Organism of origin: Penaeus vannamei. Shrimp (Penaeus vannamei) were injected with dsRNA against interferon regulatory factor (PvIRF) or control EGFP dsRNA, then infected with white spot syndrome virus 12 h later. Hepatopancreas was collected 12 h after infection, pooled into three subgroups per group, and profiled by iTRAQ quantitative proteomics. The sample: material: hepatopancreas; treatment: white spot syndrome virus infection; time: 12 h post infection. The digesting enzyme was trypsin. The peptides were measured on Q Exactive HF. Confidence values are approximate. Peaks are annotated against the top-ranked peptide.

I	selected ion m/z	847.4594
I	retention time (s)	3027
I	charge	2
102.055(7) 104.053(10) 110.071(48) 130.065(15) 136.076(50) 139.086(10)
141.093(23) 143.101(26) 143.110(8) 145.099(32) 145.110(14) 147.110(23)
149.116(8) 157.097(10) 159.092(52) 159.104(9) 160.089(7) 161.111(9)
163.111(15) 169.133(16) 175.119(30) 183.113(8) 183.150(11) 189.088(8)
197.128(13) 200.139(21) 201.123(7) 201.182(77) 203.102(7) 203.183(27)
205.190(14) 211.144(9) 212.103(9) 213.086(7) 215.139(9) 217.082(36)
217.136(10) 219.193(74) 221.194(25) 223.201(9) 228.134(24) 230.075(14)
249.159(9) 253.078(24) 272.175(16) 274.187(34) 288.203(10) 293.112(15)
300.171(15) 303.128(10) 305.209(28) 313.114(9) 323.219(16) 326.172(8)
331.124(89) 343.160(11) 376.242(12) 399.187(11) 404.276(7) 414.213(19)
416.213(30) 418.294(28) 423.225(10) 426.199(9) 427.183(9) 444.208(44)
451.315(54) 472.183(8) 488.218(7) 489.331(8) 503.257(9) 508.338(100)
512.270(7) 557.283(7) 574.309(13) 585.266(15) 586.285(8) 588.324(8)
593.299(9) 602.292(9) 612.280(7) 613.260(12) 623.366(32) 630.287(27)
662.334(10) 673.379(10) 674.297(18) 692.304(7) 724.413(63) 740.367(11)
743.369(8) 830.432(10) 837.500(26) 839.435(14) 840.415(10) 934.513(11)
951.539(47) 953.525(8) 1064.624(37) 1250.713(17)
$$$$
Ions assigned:
451.315	y1
508.338	y2
623.366	y3
724.413	y4
837.500	y5
951.539	y6
1064.624	y7
1250.713	y8
217.082	b2
331.124	b3
444.208	b4
630.287	b5
743.369	b6
934.513	y6-NH3
313.114	b3-H2O
426.199	b4-H2O
427.183	b4-NH3
612.280	b5-H2O
613.260	b5-NH3
189.088	a2
303.128	a3
416.213	a4
602.292	a5
343.160	internal DNL
414.213	internal NLW
159.092	Imm-W
Possible sequences: {"TDNLWLNLTDGK[+304.2054]": 0.99}
Modified residues: an iTRAQ 8-plex tag on K12
Elemental formula: C68[13C]7H120N19[15N]O24
Precursor error: +3.1 ppm
Explained intensity: 40%
Cleavages seen: 10 of 11
Protein match: ubiquitinyl hydrolase 1 (C7M84_012369, A0A423SYU4)
Organism: Penaeus vannamei
Neutral mass: 1692.904 Da